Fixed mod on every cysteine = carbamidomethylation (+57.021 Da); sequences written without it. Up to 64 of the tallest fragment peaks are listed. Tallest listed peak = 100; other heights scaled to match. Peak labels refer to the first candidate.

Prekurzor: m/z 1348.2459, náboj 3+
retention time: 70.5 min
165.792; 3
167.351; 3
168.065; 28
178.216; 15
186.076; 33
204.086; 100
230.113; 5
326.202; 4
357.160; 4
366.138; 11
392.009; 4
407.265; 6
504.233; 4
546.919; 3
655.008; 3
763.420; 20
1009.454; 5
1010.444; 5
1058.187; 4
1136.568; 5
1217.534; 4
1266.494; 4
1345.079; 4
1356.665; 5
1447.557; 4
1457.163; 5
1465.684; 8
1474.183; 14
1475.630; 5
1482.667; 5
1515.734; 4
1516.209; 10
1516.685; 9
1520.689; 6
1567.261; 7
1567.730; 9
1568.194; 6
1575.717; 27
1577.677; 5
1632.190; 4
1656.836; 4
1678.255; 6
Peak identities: 407.265 y3; 763.420 y6; 1136.568 y10; 1356.665 y12; 1217.534 y22(2+); 230.113 b2; 168.065 oxonium HexNAc-2H2O; 186.076 oxonium HexNAc-H2O; 204.086 oxonium HexNAc; 366.138 oxonium HexHexNAc; 1474.183 Y0(2+); 1575.717 Y1(2+); 357.160 internal-PCV
Peptide: TQLGN[Glycan:HexNAc3Hex3]CSGIGDSTHYGYSTGQPCVFIK (prob. 0.90)
Mods: an N-glycan of composition HexNAc3Hex3 on N5
Formula: C168H260N38O73S2
Theoretical neutral mass: 4041.7242 Da
Error: -2.1 ppm
Matched intensity: 62%
Protein: Sodium/potassium-transporting ATPase subunit beta-2 (ATP1B2, P14415)
Neutral mass: 4041.716 Da

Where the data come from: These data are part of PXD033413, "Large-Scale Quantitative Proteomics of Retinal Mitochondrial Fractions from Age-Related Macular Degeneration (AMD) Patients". The sample was prepared from Homo sapiens. Conditions of this sample: material: retinal pigment epithelium, organelle-enriched fraction; clinical group: early AMD (Minnesota Grading System stage 2). The protease used was trypsin. Note that the instrument was Orbitrap Fusion Lumos.